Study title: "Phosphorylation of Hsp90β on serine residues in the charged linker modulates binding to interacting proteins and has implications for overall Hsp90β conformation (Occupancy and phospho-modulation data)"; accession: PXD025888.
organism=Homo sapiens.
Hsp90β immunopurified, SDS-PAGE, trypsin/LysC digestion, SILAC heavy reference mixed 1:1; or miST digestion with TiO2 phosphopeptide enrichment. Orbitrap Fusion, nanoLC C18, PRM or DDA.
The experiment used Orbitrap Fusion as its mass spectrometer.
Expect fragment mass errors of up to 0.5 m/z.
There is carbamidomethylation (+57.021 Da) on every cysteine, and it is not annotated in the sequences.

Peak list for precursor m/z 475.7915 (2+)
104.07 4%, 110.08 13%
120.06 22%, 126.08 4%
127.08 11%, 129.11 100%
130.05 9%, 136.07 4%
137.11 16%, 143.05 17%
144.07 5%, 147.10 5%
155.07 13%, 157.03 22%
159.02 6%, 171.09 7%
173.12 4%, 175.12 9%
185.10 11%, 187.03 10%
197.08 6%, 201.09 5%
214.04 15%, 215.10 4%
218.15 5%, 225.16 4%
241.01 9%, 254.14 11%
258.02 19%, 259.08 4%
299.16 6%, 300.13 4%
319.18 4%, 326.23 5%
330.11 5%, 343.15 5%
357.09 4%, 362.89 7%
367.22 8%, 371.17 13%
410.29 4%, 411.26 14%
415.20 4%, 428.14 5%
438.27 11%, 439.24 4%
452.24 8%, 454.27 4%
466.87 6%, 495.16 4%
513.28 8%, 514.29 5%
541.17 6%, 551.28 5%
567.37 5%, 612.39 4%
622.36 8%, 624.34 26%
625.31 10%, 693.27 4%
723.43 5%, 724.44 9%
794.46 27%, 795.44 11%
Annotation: y1 +K(+8) 155.07, y2 +V 254.14, y3 +L 367.22, y4 +A 438.27, y5 +E 567.37, y6 +G 624.34, y8 +GL 794.46, b2 +GV 157.03, b3 +G 214.04, b6 +LGE 513.28, y1-H2O 137.11, b6-H2O 495.16, a2 129.11, a4 299.16, y4 13C 439.24, y6 13C 625.31, y8 13C 795.44
Assignment: GVGLGEALVK(+8) (very high)
Modifications: a heavy SILAC label on K10
Chemical formula: C36[13C]6H75N9[15N]2O13
Calculated monoisotopic mass: 949.5688 Da
Explained intensity: 47%
Source protein: RNA-binding protein 12B (RBM12B, Q8IXT5)
Protein's organism: Homo sapiens
Order not fixed by the main ion series: G1-V2